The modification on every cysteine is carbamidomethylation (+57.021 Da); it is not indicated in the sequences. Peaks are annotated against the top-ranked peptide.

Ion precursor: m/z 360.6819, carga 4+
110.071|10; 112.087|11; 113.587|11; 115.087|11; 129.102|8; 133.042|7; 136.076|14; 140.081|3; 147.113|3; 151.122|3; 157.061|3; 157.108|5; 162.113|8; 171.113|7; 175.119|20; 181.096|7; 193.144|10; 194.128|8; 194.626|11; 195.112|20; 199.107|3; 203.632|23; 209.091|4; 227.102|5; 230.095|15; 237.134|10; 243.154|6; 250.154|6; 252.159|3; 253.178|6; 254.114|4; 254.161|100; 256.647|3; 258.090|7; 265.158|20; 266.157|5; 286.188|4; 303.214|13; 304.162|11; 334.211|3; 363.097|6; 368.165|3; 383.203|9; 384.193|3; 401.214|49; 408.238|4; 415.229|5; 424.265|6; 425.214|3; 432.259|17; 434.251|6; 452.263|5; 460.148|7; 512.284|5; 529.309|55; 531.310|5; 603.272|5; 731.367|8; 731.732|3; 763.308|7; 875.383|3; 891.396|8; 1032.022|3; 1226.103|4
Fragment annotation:
147.113 y1 +K
303.214 y2 +R
432.259 y3 +E
529.309 y4 +P
265.158 y4++
731.367 y6 +SD
891.396 y7 +C
254.161 b2 +RP
452.263 b4 +PT
129.102 y1-H2O
286.188 y2-NH3
415.229 y3-NH3
512.284 y4-NH3
256.647 y4-NH3++
237.134 b2-NH3
434.251 b4-H2O
531.310 b5-H2O
266.157 b5-H2O++
424.265 a4
171.113 PT-CO internal
181.096 PT-H2O internal
195.112 PP internal
199.107 PT internal
209.091 PE-H2O internal
227.102 PE internal
230.095 PC-CO internal
258.090 PC internal
363.097 CSD internal
383.203 PER internal
460.148 PCSD internal
112.087 R-NH3 immonium
133.042 C(cam) immonium
Putative IDs:
1) RPPTPCSDPERK (confidence 99%)
Mods: only the fixed ones
Precursor mass error: -0.1 ppm
Intensity explained: 60%
Order not fixed by the main ion series: R1-P2, P3-T4, S7-D8

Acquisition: Recorded for this sample: run type: standard. Fragmentation was carried out by HCD. The peptides are synthetic standards.